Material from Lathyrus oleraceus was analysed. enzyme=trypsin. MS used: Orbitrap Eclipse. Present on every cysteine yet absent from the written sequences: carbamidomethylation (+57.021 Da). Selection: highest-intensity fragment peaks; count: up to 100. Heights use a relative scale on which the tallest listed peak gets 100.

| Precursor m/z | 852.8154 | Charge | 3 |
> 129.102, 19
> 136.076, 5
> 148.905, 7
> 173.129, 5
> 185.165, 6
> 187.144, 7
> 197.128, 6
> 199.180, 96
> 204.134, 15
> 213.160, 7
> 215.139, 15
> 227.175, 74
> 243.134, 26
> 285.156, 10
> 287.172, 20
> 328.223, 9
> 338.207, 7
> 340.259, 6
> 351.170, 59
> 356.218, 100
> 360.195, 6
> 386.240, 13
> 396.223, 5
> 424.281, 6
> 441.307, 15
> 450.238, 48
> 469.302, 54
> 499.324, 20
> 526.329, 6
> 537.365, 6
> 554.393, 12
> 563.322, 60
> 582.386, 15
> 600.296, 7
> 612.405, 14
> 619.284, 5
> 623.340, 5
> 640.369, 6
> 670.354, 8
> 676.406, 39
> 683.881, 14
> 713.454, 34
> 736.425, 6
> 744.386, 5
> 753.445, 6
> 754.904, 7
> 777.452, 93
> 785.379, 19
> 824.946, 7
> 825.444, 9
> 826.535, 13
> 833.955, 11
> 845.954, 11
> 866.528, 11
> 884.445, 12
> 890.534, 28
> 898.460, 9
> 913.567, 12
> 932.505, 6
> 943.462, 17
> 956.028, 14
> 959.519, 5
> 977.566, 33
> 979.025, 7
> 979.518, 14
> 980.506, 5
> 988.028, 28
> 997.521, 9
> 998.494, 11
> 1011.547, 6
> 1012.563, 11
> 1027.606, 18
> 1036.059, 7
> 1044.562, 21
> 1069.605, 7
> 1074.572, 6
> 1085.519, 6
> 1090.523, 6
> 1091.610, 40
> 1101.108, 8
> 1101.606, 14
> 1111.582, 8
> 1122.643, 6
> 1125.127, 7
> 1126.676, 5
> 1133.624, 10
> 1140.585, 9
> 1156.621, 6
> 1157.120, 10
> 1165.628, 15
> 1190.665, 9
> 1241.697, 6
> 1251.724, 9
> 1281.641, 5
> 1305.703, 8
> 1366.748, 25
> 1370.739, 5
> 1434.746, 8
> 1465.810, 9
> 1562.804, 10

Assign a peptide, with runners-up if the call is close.
* LLELLGNLKQEDVNSLTILVM(ox)GK - very strong, 99%

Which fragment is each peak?
129.10: y1-H2O
185.17: int(LV-CO)
187.14: int(LT-CO)
197.13: int(LT-H2O)
199.18: a2
204.13: y2
213.16: int(LV)
215.14: int(LT)
227.18: b2
243.13: int(LE)
285.16: int(LGN)
287.17: y3-CH4SO
328.22: a3
338.21: b3-H2O
351.17: y3
356.22: b3
360.20: int(LVM(ox))
386.24: y4-CH4SO
441.31: a4
450.24: y4
469.30: b4
499.32: y5-CH4SO
554.39: a5
563.32: y5
582.39: b5
612.41: y6-CH4SO
676.41: y6
683.88: b12^2+
713.45: y7-CH4SO
736.43: b7-NH3
753.45: b7
777.45: y7
824.95: b15-H2O^2+
825.44: b15-NH3^2+
826.54: y8-CH4SO
833.96: b15^2+
845.95: y15^2+
866.53: b8
890.53: y8
913.57: y9-CH4SO
932.51: b17-NH3^2+
956.03: y18-CH4SO^2+
959.52: y17^2+
977.57: y9
979.03: y18-H2O^2+
979.52: y18-NH3^2+
988.03: y18^2+
1012.56: y19-CH4SO^2+
1027.61: y10-CH4SO
1036.06: y19-NH3^2+
1044.56: y19^2+
1074.57: y10-NH3
1091.61: y10
1101.11: y20^2+
1101.61: y20^2+ isotope
1126.68: y11-CH4SO
1156.62: y21-H2O^2+
1157.12: y21-NH3^2+
1165.63: y21^2+
1190.67: y11
1251.72: b11
1305.70: y12
1366.75: b12
1434.75: y13
1465.81: b13
1562.80: y14

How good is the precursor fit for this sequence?
Theory gives m/z 852.8154; the error is then 0.0 ppm.

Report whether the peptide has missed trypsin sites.
1 missed: after K9.

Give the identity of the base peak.
The peak at m/z 356.218 is assigned to b3, which represents the first 3 residues (LLE), charge 1+.

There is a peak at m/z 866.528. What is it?
The signal at m/z 866.528 corresponds to b8, namely the first 8 residues (LLELLGNL), charge 1+.